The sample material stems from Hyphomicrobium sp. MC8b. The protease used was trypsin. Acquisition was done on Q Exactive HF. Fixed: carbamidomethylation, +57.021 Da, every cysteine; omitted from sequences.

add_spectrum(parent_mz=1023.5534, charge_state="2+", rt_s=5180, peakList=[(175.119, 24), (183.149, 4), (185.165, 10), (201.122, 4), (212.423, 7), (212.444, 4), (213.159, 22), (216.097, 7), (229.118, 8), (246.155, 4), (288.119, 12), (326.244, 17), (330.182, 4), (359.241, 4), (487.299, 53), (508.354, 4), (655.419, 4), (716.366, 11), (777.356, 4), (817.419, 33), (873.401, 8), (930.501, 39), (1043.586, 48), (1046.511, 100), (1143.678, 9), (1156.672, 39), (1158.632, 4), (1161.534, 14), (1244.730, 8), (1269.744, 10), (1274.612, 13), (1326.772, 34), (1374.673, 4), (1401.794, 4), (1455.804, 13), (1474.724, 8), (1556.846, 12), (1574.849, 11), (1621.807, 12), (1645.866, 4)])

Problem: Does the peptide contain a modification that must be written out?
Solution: No, none.

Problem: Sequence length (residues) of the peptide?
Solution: A total of 19 residues.

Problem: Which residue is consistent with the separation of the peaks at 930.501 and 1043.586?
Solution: Gap of 113.085 observed, consistent with residue mass 113.084 for leucine or isoleucine (L/I).

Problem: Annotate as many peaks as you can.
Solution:
ion	m/z
y1	175.12
a2	201.12
int NT	216.10
b2	229.12
y2	246.16
int TEG	288.12
y3	359.24
y5	487.30
y7	716.37
b7	777.36
y8	817.42
b8-NH3	873.40
y9	930.50
y10	1043.59
y11	1156.67
y12	1269.74
y13	1326.77
y14	1455.80
y15	1556.85

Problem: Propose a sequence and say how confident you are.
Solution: LDFNTEGLLLLTNDGALAR (90%)

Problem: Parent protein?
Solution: Pseudouridine synthase (HYPDE_36563, N0B607, Hyphomicrobium denitrificans), residues 138 to 156.

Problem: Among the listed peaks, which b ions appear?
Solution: b2 and b7.

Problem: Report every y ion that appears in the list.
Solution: y1, y2, y3, y5, y7, y8, y9, y10, y11, y12, y13, y14 and y15.